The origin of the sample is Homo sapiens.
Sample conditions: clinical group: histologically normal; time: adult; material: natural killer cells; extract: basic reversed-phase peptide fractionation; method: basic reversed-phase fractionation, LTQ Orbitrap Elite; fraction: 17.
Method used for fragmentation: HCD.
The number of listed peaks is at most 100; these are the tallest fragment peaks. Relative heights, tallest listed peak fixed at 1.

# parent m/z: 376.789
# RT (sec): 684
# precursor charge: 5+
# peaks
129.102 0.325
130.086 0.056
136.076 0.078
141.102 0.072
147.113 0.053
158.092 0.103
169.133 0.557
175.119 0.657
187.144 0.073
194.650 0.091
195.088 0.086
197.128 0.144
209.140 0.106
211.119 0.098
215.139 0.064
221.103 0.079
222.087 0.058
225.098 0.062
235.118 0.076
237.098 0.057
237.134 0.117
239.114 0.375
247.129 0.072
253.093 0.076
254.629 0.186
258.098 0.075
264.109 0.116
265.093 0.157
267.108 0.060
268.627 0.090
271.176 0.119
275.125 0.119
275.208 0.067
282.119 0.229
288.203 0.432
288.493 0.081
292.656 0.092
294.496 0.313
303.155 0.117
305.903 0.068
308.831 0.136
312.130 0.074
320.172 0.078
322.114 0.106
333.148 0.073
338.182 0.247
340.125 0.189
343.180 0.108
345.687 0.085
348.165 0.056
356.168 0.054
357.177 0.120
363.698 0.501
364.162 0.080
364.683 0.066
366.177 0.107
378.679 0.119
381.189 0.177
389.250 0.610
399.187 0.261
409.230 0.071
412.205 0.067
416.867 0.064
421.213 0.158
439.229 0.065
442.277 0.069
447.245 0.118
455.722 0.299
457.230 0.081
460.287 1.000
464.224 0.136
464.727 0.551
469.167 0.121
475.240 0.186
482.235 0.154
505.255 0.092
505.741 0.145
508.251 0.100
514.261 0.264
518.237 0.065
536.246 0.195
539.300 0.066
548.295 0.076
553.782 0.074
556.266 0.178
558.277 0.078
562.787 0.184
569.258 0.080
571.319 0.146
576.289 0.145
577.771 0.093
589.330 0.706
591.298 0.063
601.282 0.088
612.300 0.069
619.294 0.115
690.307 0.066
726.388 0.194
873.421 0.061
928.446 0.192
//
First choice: [+43.0058]-THVTHHPVSDHEATLR
Probability: 99%
Formula: C79H122N28O26
Monoisotopic mass: 1878.9085 Da
Cleavages seen: 14 of 15
Precursor neutral mass: 1878.909 Da
Order taken from the database: T1-H2
Peak labels: 158.09 [y1-17]; 169.13 [int(PV-28)]; 175.12 [y1]; 187.14 [int(TL-28)]; 197.13 [int(PV)]; 209.14 [int(HV-28)]; 211.12 [int(TH-28)]; 215.14 [int(TL)]; 221.10 [int(TH-18)]; 225.10 [int(DH-28)]; 235.12 [int(HP)]; 237.13 [int(HV)]; 239.11 [int(TH)]; 247.13 [int(HH-28)]; 253.09 [int(DH)]; 264.11 [b2-18]; 267.11 [int(HE)]; 271.18 [y2-17]; 275.13 [int(HH)]; 282.12 [b2]; 288.20 [y2]; 320.17 [int(HVT-18)]; 322.11 [int(SDH-18)]; 338.18 [int(HVT)]; 340.13 [int(SDH)]; 343.18 [y9(3+)]; 363.70 [y6(2+)]; 378.68 [b6(2+)]; 381.19 [b3]; 389.25 [y3]; 399.19 [int(PVSD)]; 412.21 [y7-18(2+)]; 421.21 [y7(2+)]; 442.28 [y4-18]; 455.72 [y8-18(2+)]; 460.29 [y4]; 464.22 [b4-18]; 464.73 [y8(2+)]; 469.17 [int(SDHE)]; 475.24 [int(HVTH)]; 482.24 [b4]; 505.26 [y9-18(2+)]; 514.26 [y9(2+)]; 536.25 [int(PVSDH)]; 553.78 [y10-18(2+)]; 562.79 [y10(2+)]; 571.32 [y5-18]; 577.77 [b10(2+)]; 589.33 [y5]; 591.30 [a5]; 601.28 [b5-18]; 619.29 [b5]; 726.39 [y6]; 928.45 [y8]